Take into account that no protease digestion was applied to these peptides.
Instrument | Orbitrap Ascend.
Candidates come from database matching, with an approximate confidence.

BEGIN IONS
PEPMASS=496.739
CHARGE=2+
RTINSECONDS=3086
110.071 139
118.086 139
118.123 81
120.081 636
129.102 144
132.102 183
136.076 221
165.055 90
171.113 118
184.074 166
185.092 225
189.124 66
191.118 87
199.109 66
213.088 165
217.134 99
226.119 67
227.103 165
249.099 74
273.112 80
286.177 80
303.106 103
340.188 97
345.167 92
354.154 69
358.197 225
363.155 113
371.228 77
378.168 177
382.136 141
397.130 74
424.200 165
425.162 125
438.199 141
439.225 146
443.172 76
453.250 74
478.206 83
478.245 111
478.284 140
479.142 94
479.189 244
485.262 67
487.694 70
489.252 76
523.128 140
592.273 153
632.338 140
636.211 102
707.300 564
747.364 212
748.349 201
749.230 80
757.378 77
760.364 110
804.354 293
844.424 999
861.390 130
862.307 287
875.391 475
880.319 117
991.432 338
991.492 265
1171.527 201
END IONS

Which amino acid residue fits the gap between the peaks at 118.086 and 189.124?
The separation is 71.038, consistent with alanine (A) at residue mass 71.037.

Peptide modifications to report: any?
No modification to report.

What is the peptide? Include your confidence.
DPLDHEPAV (fairly high, 95%)

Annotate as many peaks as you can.
707.300 (b6), 875.391 (b8), 804.354 (b7), 479.189 (int. DHEP), 185.092 (a2), 213.088 (b2), 592.273 (int. PLDHE), 439.225 (y8++), 438.199 (b8++), 382.136 (int. DHE), 118.086 (y1), 110.071 (imm(H)), 171.113 (y2-H2O), 286.177 (y3), 354.154 (b6++), 189.124 (y2)

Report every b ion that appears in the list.
b2, b6, b7 and b8.

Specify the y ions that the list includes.
y1, y2, y3 and y8.

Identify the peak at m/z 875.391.
m/z 875.391 represents b8, namely the first 8 residues (DPLDHEPA), charge 1+.